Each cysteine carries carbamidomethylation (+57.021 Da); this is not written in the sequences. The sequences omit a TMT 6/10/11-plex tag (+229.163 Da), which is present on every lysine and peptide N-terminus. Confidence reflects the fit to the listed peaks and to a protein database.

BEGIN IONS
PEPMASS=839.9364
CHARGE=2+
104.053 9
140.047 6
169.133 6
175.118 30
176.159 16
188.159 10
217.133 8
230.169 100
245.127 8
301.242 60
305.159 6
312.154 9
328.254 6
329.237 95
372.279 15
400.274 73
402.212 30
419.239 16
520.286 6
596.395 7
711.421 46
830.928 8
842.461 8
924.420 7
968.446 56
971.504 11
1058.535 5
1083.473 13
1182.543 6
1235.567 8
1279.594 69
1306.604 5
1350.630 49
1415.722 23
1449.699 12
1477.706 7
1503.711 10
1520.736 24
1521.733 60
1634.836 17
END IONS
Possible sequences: {"VAPVDMESTTPFR": "99%"}
Modified residues: only the fixed ones | Formula: C71[13C]4H120N17[15N]O23S | Bonds covered: 11 of 12 | Source protein: VWFA domain-containing protein (NEMVEDRAFT_v1g207953, A7S7E3) | Order not fixed by the main ion series: P11-F12
Interpreted peaks: whole tag at 230.169 | b1 at 329.237 | b2 at 400.274 | y11 at 1279.594 | a1 at 301.242 | y8 at 968.446 | y12 at 1350.630 | b5 at 711.421 | y3-17 at 402.212 | y1 at 175.118 | y3 at 419.239 | a2 at 372.279 | y9 at 1083.473 | b7 at 971.504 | M immonium at 104.053 | internal PVD at 312.154 | internal PF at 245.127 | internal PF-28 at 217.133 | p-18^2 at 830.928 | b6 at 842.461 | b4 at 596.395 | y4 at 520.286 | y2-17 at 305.159 | y10 at 1182.543 | b8 at 1058.535

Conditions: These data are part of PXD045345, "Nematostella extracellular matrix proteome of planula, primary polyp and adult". Source species: Nematostella vectensis. Recorded for this sample: material: decellularized mesoglea (extracellular matrix). Digestion was done with trypsin. Spectra from Q Exactive.